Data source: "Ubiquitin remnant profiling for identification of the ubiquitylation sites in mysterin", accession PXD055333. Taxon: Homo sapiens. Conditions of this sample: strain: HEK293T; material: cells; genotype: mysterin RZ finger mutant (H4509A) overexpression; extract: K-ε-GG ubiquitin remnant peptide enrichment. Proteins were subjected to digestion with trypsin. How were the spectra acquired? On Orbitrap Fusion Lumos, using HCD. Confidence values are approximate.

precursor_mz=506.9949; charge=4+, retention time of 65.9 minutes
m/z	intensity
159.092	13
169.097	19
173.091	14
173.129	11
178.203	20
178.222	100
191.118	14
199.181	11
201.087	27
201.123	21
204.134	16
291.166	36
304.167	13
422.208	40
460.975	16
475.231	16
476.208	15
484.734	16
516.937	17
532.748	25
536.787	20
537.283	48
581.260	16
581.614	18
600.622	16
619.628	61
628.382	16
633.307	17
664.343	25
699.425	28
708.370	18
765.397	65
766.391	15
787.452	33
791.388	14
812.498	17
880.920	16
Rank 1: APPC[+57.0215]EYKDWLTK[+114.0429]MSGK 0.90
Modifications: carbamidomethylation on C4 and a diglycine remnant of ubiquitin on K12; Molecular formula: C89H137N23O27S2; Precursor mass error: +0.5 ppm; Explained intensity: 34%; Protein: DNA-dependent protein kinase catalytic subunit (PRKDC, P78527); Organism: Homo sapiens
Assigned peaks:
- 204.134: y2
- 291.166: y3
- 422.208: y4
- 664.343: y5
- 765.397: y6
- 619.628: y14+++
- 169.097: b2
- 791.388: y12-H2O++
- 475.231: int(TK[+114.0429]M)
- 159.092: immonium W